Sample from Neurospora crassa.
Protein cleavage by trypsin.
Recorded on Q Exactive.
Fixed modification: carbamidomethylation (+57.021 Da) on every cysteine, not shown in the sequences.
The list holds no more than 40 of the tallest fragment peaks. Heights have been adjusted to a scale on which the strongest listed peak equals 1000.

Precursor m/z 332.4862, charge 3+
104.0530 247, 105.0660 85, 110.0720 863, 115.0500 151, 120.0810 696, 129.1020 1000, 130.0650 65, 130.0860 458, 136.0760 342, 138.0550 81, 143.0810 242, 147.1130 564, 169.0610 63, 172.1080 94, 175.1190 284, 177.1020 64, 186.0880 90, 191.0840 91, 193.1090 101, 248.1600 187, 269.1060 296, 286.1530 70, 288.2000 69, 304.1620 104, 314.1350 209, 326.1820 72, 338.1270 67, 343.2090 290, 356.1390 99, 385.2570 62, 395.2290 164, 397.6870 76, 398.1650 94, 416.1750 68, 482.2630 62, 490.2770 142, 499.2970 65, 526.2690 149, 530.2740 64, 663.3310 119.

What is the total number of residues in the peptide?
Length: 9 residues.

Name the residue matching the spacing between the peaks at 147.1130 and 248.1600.
A difference of 101.0470 is observed; it matches threonine (T), residue mass 101.0477.

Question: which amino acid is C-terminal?
Lysine (K).

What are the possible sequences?
GGSMHMFTK, very high

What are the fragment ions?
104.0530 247 Imm-M, 105.0660 85 n/a, 110.0720 863 Imm-H, 115.0500 151 b2, 120.0810 696 Imm-F, 129.1020 1000 y1-H2O, 130.0650 65 n/a, 130.0860 458 y1-NH3, 136.0760 342 n/a, 138.0550 81 n/a, 143.0810 242 n/a, 147.1130 564 y1, 169.0610 63 n/a, 172.1080 94 n/a, 175.1190 284 n/a, 177.1020 64 n/a, 186.0880 90 n/a, 191.0840 91 n/a, 193.1090 101 n/a, 248.1600 187 y2, 269.1060 296 internal-MH, 286.1530 70 n/a, 288.2000 69 n/a, 304.1620 104 n/a, 314.1350 209 n/a, 326.1820 72 n/a, 338.1270 67 internal-SMH-H2O, 343.2090 290 n/a, 356.1390 99 internal-SMH, 385.2570 62 n/a, 395.2290 164 y3, 397.6870 76 y6²⁺, 398.1650 94 n/a, 416.1750 68 internal-HMF, 482.2630 62 n/a, 490.2770 142 n/a, 499.2970 65 n/a, 526.2690 149 y4, 530.2740 64 n/a, 663.3310 119 y5.

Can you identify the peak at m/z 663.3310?
m/z 663.3310 is assigned as y5, that is, the last 5 residues (HMFTK), charge 1+.

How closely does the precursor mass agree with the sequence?
The calculated m/z is 332.4861, so the error is +0.3 ppm.

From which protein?
Pyruvate dehydrogenase E1 component subunit alpha (ace-2, Q7RYJ2), residues 174 to 182.